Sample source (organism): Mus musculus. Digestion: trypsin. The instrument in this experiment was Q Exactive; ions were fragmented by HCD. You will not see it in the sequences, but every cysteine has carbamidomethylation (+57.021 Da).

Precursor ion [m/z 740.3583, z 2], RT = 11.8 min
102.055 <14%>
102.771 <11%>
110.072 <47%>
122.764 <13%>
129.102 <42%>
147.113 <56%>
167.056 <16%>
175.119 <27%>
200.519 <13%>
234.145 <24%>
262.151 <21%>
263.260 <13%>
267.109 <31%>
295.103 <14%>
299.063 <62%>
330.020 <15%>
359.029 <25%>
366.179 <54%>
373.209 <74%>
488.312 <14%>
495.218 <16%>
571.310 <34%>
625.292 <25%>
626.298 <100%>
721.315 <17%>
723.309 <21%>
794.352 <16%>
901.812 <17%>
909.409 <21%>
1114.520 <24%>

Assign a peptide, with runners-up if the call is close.
VEHEQASQPTPEK
Estimated probability: 0.99

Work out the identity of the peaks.
147.113: y_1 +K
373.209: y_3 +PE
571.310: y_5 +PT
626.298: y_11++
366.179: b_3 +VEH
495.218: b_4 +E
909.409: b_8
129.102: y_1-H2O
267.109: EH internal
102.055: immonium E
110.072: immonium H

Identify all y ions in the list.
y1, y3, y5 and y11.

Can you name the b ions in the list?
b3, b4 and b8.

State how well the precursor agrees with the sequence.
That is an error of +1.3 ppm, since the calculated m/z is 740.3573.